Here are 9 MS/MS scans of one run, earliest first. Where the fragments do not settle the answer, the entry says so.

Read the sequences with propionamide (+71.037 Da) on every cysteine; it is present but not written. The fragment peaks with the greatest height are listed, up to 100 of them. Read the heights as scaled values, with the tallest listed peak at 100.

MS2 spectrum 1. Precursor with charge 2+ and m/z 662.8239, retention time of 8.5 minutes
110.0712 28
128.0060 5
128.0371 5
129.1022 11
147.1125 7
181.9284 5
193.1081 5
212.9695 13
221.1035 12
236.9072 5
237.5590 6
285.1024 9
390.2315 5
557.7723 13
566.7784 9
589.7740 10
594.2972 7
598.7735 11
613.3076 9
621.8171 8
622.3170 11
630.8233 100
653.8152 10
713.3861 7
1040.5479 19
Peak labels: 630.8233 prec-CH4SO(2+); 110.0712 Imm-H; 1040.5479 y(10); 221.1035 b(2)-CH4SO; 129.1022 y(1)-H2O; 653.8152 prec-H2O(2+); 589.7740 b(11)(2+); 285.1024 b(2); 147.1125 y(1); 713.3861 y(7); 594.2972 y(11)(2+); 390.2315 y(4)
Candidate: HM[Oxidation]GNRPPEGSVK (0.90)
Intensity explained: 68%; Bonds covered: 5 of 11; Protein match: Acyl-coenzyme A thioesterase 13 (ACOT13, F6QGE6); Taxon: Bos taurus; Stretches of unproven order: G3-R5, P6-E8, G9-V11

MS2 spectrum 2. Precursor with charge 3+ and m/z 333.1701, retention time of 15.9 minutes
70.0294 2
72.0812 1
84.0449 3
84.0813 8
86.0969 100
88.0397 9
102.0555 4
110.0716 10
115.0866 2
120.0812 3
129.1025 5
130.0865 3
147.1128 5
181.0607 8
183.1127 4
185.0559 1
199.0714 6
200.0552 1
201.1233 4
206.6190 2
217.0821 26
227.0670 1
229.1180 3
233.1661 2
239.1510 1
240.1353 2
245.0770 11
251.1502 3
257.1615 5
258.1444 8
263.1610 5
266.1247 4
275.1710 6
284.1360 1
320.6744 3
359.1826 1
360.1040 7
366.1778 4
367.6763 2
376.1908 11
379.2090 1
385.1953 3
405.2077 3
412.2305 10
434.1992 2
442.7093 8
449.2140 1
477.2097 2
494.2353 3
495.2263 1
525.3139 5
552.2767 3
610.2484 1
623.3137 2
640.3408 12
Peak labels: 86.0969 Imm-L/I; 217.0821 int. DE-CO; 640.3408 y(5); 376.1908 y(6)-H2O(2+); 245.0770 int. DE; 110.0716 Imm-H; 412.2305 y(3); 88.0397 Imm-D; 258.1444 y(2)-NH3; 442.7093 y(7)(2+); 84.0813 Imm-K-NH3; 360.1040 int. DED; 275.1710 y(2); 129.1025 y(1)-H2O; 147.1128 y(1); 525.3139 y(4); 257.1615 y(2)-H2O; 263.1610 y(4)(2+); 201.1233 a(2); 266.1247 int. HQ; 366.1778 int. DLH; 102.0555 Imm-E; 320.6744 y(5)(2+); 84.0449 Imm-E-H2O; 229.1180 b(2); 494.2353 int. DLHQ; 130.0865 y(1)-NH3; 385.1953 y(6)(2+); 251.1502 int. LH; 623.3137 y(5)-NH3; 206.6190 y(3)(2+); 434.1992 y(7)-NH3(2+); 227.0670 int. DE-H2O; 379.2090 int. LHQ
Candidate: LDEDLHQK (0.99)
Intensity explained: 86%; Bonds covered: 7 of 7; Protein match: Phenazine biosynthesis-like domain-containing protein (PBLD, Q2HJF4); Taxon: Bos taurus; Stretches of unproven order: none

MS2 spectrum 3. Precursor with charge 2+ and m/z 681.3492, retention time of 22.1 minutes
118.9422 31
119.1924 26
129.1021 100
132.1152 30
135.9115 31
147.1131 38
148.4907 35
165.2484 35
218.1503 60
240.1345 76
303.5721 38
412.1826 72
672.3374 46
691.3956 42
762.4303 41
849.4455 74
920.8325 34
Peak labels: 129.1021 y(1)-H2O; 240.1345 b(2); 412.1826 b(4); 218.1503 y(2); 672.3374 prec-H2O(2+); 691.3956 y(7); 762.4303 y(8); 147.1131 y(1)
Candidate: [Gln->pyro-Glu]-QKGDTSASTTALAK (0.90)
Intensity explained: 59%; Bonds covered: 6 of 13; Protein match: MICOS complex subunit MIC60 (IMMT, A0A3Q1LYI6); Taxon: Bos taurus; Stretches of unproven order: Q1-K2, G3-D4, T5-S6, S8-L12

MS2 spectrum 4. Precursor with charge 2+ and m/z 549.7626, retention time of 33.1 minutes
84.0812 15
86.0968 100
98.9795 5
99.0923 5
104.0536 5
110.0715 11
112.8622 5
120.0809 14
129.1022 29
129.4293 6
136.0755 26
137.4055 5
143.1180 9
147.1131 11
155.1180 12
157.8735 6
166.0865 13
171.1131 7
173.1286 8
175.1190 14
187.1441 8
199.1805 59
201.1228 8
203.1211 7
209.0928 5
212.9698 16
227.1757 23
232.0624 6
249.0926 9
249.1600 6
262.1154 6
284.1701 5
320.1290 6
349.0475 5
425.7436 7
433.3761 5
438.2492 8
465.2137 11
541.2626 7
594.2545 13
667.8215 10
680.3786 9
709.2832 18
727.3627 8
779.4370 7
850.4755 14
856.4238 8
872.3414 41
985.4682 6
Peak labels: 86.0968 Imm-L/I; 199.1805 a(2); 872.3414 y(7); 129.1022 y(1)-H2O; 136.0755 Imm-Y; 227.1757 b(2); 709.2832 y(6); 84.0812 Imm-K-NH3; 594.2545 y(5); 147.1131 y(1); 465.2137 y(4)
Candidate: LLYDEGCSK (0.98)
Intensity explained: 54%; Bonds covered: 5 of 8; Protein match: Proteasome assembly chaperone 2 (PSMG2, Q2NL24); Taxon: Bos taurus; Stretches of unproven order: G6-S8

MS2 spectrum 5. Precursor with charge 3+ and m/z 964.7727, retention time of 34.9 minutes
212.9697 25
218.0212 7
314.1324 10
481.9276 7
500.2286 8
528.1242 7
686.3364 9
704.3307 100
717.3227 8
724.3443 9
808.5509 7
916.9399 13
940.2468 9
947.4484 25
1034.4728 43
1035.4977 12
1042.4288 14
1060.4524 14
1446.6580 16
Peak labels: 704.3307 y(8); 1034.4728 y(12); 947.4484 y(11); 1446.6580 y(16); 1060.4524 b(10); 1042.4288 b(10)-H2O; 916.9399 y(20)(2+); 314.1324 b(6)-NH3(2+)
Candidate: EDKSPSEESAPTTSPESVSGSVPSSGSGGR (0.60)

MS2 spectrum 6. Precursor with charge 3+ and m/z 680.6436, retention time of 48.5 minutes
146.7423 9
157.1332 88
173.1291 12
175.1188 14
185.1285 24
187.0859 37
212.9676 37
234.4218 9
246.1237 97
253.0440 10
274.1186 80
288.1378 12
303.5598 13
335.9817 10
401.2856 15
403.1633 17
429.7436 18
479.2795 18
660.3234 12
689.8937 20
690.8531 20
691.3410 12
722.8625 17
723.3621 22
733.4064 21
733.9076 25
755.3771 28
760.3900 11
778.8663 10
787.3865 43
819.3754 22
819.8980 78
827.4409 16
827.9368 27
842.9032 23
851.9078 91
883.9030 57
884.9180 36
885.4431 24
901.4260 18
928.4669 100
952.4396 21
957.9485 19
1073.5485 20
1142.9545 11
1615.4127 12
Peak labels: 246.1237 a(2); 851.9078 y(14)-CH4SO(2+); 274.1186 b(2); 883.9030 y(14)(2+); 787.3865 y(13)-CH4SO(2+); 819.3754 y(13)(2+); 429.7436 y(7)(2+); 479.2795 y(8)(2+); 403.1633 b(3); 401.2856 y(3); 175.1188 y(1)
Candidate: SWEEQM[Oxidation]M[Oxidation]EVGREDLIR (0.90)
Intensity explained: 35%; Bonds covered: 6 of 15; Protein match: Transcription factor A, mitochondrial (TFAM, Q0II87); Taxon: Bos taurus; Stretches of unproven order: S1-W2, E4-E8, G10-D13

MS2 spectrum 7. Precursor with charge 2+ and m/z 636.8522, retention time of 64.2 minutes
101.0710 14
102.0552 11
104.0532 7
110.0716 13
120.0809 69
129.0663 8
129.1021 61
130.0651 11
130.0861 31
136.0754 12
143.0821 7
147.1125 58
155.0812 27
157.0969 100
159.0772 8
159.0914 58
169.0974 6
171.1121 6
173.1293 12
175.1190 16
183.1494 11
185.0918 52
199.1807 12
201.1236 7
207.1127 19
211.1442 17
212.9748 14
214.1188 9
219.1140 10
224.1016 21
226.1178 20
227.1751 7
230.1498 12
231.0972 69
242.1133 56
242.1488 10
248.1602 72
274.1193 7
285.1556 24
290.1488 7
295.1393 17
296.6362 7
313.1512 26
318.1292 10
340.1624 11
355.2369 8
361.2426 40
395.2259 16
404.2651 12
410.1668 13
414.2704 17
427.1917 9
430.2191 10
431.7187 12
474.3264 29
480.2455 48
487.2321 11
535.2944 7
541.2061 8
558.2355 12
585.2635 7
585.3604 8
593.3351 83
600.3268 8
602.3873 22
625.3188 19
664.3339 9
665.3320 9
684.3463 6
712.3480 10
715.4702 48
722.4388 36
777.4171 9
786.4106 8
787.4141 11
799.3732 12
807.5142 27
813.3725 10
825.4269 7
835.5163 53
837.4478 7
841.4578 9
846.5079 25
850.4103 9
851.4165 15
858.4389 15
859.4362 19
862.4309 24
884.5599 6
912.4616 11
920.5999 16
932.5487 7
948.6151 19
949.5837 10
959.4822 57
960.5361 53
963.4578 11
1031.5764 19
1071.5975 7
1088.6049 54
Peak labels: 157.0969 a(2); 593.3351 y(11)(2+); 248.1602 y(2); 129.1021 y(1)-H2O; 147.1125 y(1); 242.1133 b(3); 1088.6049 y(10); 185.0918 b(2); 715.4702 y(6); 361.2426 y(3); 130.0861 y(1)-NH3; 474.3264 y(4); 155.0812 int. PG; 313.1512 b(4); 846.5079 y(7); 285.1556 a(4); 602.3873 y(5); 224.1016 b(3)-H2O; 226.1178 int. PGA; 1031.5764 y(9); 295.1393 b(4)-H2O; 101.0710 Imm-Q; 410.1668 b(5)-NH3; 230.1498 y(2)-H2O; 199.1807 int. IL-CO; 799.3732 b(8); 558.2355 b(6); 912.4616 b(9); 487.2321 int. NMLQ; 340.1624 int. PGAN; 242.1488 int. LQ; 427.1917 b(5); 214.1188 a(3); 541.2061 b(6)-NH3; 129.0663 int. GA; 585.3604 y(5)-NH3; 104.0532 Imm-M; 1071.5975 y(10)-NH3; 227.1751 int. IL
Candidate: SPGANMLQILTK (0.99)
Intensity explained: 51%; Bonds covered: 11 of 11; Protein match: Triokinase/FMN cyclase (TKFC, Q58DK4); Taxon: Bos taurus; Stretches of unproven order: none

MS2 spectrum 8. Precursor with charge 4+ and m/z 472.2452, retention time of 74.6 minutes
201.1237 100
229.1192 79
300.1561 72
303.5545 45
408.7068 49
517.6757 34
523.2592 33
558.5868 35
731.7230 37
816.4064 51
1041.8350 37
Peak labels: 201.1237 a(2); 229.1192 b(2); 300.1561 b(3); 816.4064 y(7); 408.7068 y(7)(2+)
Candidate: DLAIQLGMLDPAEKDEK (0.60)

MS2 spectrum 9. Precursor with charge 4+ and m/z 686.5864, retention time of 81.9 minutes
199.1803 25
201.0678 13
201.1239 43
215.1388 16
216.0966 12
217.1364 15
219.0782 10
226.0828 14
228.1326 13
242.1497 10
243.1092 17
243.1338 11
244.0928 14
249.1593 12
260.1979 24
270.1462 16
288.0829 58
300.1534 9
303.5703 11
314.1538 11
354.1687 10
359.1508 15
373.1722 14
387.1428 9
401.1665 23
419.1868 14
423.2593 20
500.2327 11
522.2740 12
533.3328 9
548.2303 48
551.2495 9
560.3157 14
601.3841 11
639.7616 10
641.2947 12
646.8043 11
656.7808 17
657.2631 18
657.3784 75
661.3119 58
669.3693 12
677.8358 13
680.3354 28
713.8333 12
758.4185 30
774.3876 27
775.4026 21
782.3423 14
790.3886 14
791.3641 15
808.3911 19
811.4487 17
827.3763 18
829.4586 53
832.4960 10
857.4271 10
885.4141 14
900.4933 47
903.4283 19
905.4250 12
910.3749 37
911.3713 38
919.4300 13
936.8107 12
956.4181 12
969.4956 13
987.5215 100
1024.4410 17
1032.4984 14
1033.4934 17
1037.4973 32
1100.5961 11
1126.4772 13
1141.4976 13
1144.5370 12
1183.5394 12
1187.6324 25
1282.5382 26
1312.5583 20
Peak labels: 987.5215 y(9); 657.3784 y(5); 829.4586 y(7); 900.4933 y(8); 758.4185 y(6); 1187.6324 y(11); 260.1979 y(2); 1312.5583 b(13); 423.2593 y(3); 656.7808 b(13)(2+); 811.4487 y(7)-H2O; 243.1092 b(3); 270.1462 int. ATP; 226.0828 b(3)-NH3; 560.3157 y(4); 1126.4772 b(11); 228.1326 int. AVG; 1100.5961 y(10); 300.1534 int. EAV
Candidate: NGANEGFHEAVGEIMSLSAATPHYLK (0.99)
Intensity explained: 33%; Bonds covered: 13 of 25; Protein match: Angiotensin-converting enzyme 2 (ACE2, Q58DD0); Taxon: Bos taurus; Stretches of unproven order: N1-A3, N4-V11, G12-E13, I14-M15, L25-K26

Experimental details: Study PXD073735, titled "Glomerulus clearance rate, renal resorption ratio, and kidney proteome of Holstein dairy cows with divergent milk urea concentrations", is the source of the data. Species of origin: Bos taurus. The sample: strain: German Holstein; material: kidney cortex and medulla; medium: total mixed ration, 15% crude protein. Cleaved with trypsin. The experiment used Q Exactive HF as its mass spectrometer.